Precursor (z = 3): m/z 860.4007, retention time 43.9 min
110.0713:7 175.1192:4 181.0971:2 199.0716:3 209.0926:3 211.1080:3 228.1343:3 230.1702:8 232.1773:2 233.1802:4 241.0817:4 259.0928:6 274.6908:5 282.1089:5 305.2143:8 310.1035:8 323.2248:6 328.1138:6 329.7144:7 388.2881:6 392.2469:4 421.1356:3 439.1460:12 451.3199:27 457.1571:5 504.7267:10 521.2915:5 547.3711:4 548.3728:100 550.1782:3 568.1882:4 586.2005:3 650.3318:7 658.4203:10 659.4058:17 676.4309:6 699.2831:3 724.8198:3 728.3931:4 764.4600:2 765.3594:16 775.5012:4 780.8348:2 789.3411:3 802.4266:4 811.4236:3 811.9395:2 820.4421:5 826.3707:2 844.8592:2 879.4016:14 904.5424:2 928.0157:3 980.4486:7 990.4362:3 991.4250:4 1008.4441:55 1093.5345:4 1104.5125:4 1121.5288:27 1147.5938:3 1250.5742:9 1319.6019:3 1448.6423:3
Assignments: 451.3199 = y_1, 548.3728 = y_2, 274.6908 = y_2^2, 676.4309 = y_3, 775.5012 = y_4, 904.5424 = y_5, 392.2469 = b_1, 521.2915 = b_2, 650.3318 = b_3, 765.3594 = b_4, 879.4016 = b_5, 1008.4441 = b_6, 1121.5288 = b_7, 1250.5742 = b_8, 658.4203 = y_3-H2O, 659.4058 = y_3-NH3, 990.4362 = b_6-H2O, 991.4250 = b_6-NH3, 1319.6019 = b_9-H3PO4, 1448.6423 = b_10-H3PO4, 980.4486 = a_6, 1093.5345 = a_7, 228.1343 = internal-VQ, 241.0817 = internal-EE-H2O, 259.0928 = internal-EE, 305.2143 = intact tag
ID: (+304.21)-SEEDNEIES(+79.97)EEEVQPK(+304.21)
Posterior probability: 0.99
Modified residues: a TMTpro tag on the N-terminus, phosphorylation on S9 and a TMTpro tag on K16; Calculated mass: 2578.1820 Da; Backbone bonds with an ion: 13 of 15; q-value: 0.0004; Protein match: DNA mismatch repair protein Msh6 (MSH6, P52701); Location: 219-234; Organism: Homo sapiens; Observed mass: 2578.180 Da; Residues whose order the peaks leave open: S9-E11

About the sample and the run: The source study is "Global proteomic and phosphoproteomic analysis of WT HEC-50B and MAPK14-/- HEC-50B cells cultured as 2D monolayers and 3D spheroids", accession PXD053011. The biological material was derived from Homo sapiens. The sample: strain: HEC-50B; material: cells; time: 12 days culture; extract: phosphopeptides (Fe-NTA enrichment); mixed conditions: wild type and MAPK14 knockout, 2D monolayer and 3D spheroid; fraction: 2. The protease here was trypsin. MS instrument: Orbitrap Exploris 480 | fragmentation: HCD.